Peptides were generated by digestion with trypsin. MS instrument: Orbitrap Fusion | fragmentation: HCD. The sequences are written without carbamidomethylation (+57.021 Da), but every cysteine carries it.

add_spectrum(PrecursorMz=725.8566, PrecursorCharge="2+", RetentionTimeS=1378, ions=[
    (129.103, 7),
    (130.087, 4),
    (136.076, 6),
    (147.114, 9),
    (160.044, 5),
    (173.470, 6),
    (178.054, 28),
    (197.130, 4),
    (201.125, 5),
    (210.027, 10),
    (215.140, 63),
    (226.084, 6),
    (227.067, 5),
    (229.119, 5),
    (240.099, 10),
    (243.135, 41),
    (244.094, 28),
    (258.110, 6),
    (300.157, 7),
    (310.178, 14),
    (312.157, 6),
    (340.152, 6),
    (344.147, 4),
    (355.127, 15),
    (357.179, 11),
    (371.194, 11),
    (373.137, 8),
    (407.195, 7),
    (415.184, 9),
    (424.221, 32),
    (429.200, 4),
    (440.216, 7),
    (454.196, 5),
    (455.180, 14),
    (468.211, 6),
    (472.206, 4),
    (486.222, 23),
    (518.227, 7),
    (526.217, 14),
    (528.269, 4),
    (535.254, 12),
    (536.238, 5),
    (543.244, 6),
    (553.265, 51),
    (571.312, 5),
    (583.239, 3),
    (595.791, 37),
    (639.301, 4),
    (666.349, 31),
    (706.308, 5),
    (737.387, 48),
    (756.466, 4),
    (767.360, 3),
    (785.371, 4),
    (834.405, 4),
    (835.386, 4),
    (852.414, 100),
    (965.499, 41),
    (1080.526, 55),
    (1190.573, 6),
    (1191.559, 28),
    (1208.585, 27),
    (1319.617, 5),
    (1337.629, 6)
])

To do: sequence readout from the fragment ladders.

Precursor m/z 725.8566 at 2+ works out to 1449.699 Da neutral mass.

Beginning at water plus a proton (19.018), read the y ions from the C-terminus:
y1 147.114: +128.096 = K
y2 310.178: +163.064 = Y
y3 424.221: +114.043 = N
y4 553.265: +129.044 = E
y5 666.349: +113.084 = L/I
y6 737.387: +71.038 = A
y7 852.414: +115.027 = D
y8 965.499: +113.085 = L/I
y9 1080.526: +115.027 = D
y10 1208.585: +128.059 = Q
y11 1337.629: +129.044 = E
Interval from the last y ion to the full peptide (MH+): 113.08 = L/I

Reading from the N-terminal end, the b series starts at a proton (1.007):
b2 243.135: +242.128 = a gap that may be E + L/I, or K + N (this step gives no order)
b3 371.194: +128.059 = Q
b4 486.222: +115.028 = D
b? 785.371: +299.149 = a gap that may be L/I + W (this step gives no order)

The match is LEQDIDAIENYK (calculated mass 1449.699 Da). The steps do not tell L from I, so the letters chosen there are not shown by the ladders.

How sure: secure, 99%
Peak labels:
- y1-18, 129.103
- y1-17, 130.087
- Y immonium, 136.076
- y1, 147.114
- internal-DI-28, 201.125
- a2, 215.140
- internal-DI, 229.119
- internal-EQ-18, 240.099
- b2, 243.135
- internal-QD, 244.094
- internal-EQ, 258.110
- internal-IDA, 300.157
- y2, 310.178
- internal-DID, 344.147
- internal-EQD-18, 355.127
- internal-QDI, 357.179
- b3, 371.194
- internal-EQD, 373.137
- y3-17, 407.195
- internal-DIDA, 415.184
- y3, 424.221
- internal-DAIE, 429.200
- b4-18, 468.211
- internal-QDID, 472.206
- b4, 486.222
- y4-18, 535.254
- y4-17, 536.238
- y4, 553.265
- y10-18^2, 595.791
- y5, 666.349
- y6, 737.387
- b7-18, 767.360
- b7, 785.371
- y7-18, 834.405
- y7-17, 835.386
- y7, 852.414
- y8, 965.499
- y9, 1080.526
- y10-18, 1190.573
- y10-17, 1191.559
- y10, 1208.585
- y11-18, 1319.617
- y11, 1337.629